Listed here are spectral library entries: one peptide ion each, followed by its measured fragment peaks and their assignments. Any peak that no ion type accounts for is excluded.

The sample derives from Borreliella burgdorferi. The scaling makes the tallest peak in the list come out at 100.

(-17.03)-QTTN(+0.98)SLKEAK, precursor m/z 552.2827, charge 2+
84.045	11	a1
84.081	48	K-NH3 immonium
86.097	31	L/I immonium
101.072	10	Q immonium
101.108	5	K immonium
102.056	13	E immonium
129.103	100	y1-H2O
130.087	30	y1-NH3
147.114	43	y1
185.094	4	a2
201.125	6	y2-NH3
213.089	5	b2
218.152	20	y2
296.126	6	b3-H2O
329.184	7	y3-H2O
338.208	6	y6 2+
347.196	5	y3
395.723	14	y7 2+
446.245	6	y8 2+
475.292	10	y4
498.188	5	b5-H2O
543.780	5	precursor-NH3 2+
588.378	7	y5
675.410	13	y6
790.438	16	y7
858.417	4	a8
868.411	4	b8-H2O
886.424	10	b8
957.464	7	b9
Match probability: 0.99

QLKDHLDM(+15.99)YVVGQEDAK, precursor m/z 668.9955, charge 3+
110.071	8	H immonium
129.102	100	y1-H2O
130.086	15	y1-NH3
136.076	22	Y immonium
147.113	20	y1
157.097	5	VG internal
186.087	8	GQ internal
187.072	4	DA internal
200.140	5	y2-H2O
214.155	11	a2
218.150	23	y2
242.187	6	LK internal
263.070	5	DM(+15.99) internal
315.130	4	GQE internal
333.177	13	y3
416.720	10	b7-H2O 2+
417.213	17	b7-NH3 2+
426.134	5	DM(+15.99)Y internal
462.221	12	y4
490.238	13	b8-H2O 2+
490.733	14	b8-NH3 2+
499.244	7	b8 2+
571.770	10	b9-H2O 2+
572.267	21	y5-H2O
590.283	6	y5
605.308	10	b5-NH3
621.304	9	b10-H2O 2+
647.301	69	y6
662.993	4	precursor-H2O 3+
663.329	7	precursor-H2O 3+ iso1
717.405	4	b6-H2O
718.392	7	b6-NH3
719.383	6	b6-NH3 iso1
746.370	96	y7
833.418	8	b7-NH3
845.438	32	y8
980.454	9	b8-NH3
1008.501	16	y9
1091.536	5	y10-CH4SO
1143.519	11	b9-NH3
1155.538	4	y10
1206.563	6	y11-CH4SO
1270.569	5	y11
Match probability: 0.99